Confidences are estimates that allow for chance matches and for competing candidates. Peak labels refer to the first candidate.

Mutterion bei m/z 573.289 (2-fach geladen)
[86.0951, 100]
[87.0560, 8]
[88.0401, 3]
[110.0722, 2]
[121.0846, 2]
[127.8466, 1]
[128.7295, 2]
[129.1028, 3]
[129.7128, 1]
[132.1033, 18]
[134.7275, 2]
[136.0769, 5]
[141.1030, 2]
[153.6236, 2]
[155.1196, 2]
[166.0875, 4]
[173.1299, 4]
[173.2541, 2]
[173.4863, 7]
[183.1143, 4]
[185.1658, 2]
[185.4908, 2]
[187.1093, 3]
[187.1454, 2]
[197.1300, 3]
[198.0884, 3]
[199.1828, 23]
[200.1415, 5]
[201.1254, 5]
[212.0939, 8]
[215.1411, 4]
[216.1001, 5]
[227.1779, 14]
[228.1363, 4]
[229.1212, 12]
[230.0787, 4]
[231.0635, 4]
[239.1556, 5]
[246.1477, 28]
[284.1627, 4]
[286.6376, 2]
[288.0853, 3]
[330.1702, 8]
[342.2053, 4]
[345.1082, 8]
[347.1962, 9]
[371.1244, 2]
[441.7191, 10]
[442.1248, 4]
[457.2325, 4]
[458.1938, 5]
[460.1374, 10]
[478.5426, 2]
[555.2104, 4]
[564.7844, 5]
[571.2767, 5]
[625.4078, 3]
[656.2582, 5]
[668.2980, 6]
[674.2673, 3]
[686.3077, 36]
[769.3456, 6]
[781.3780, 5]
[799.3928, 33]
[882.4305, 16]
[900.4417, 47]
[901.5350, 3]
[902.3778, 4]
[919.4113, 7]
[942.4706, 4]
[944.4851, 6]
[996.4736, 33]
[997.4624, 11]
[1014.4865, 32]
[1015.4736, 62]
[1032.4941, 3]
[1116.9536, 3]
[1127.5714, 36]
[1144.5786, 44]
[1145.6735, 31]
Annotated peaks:
y1 +L: 132.1033
y2 +N: 246.1477
y3 +T: 347.1962
y9: 919.4113
y10 +L: 1032.4941
b2 +IL: 227.1779
b3 +D: 342.2053
b4 +D: 457.2325
b6 +GG: 571.2767
b7 +D: 686.3077
b8 +L: 799.3928
b9 +T: 900.4417
b10 +N: 1014.4865
y2-H2O: 228.1363
y2-NH3: 229.1212
y3-NH3: 330.1702
y9-NH3: 902.3778
y10-NH3: 1015.4736
b7-H2O: 668.2980
b8-H2O: 781.3780
b9-H2O: 882.4305
b10-H2O: 996.4736
b10-NH3: 997.4624
a2: 199.1828
p-NH3²⁺: 564.7844
int. LT-CO: 187.1454
int. LT-H2O: 197.1300
int. TN-H2O: 198.0884
int. LT: 215.1411
int. TN: 216.1001
int. DGG: 230.0787
int. DD: 231.0635
int. DDG: 288.0853
int. DDGG: 345.1082
N immonium: 87.0560
D immonium: 88.0401
Putative IDs:
- ILDDGGDLTNL: 0.99
Molecular formula: C48H80N12O20
Explained intensity: 57%
Protein: Adenosylhomocysteinase (AHCY, P23526)
Location: 128-138
Precursor neutral mass: 1144.563 Da

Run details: The sample analysed here came from Homo sapiens. No protease was used to prepare these peptides. The data come from Orbitrap Fusion.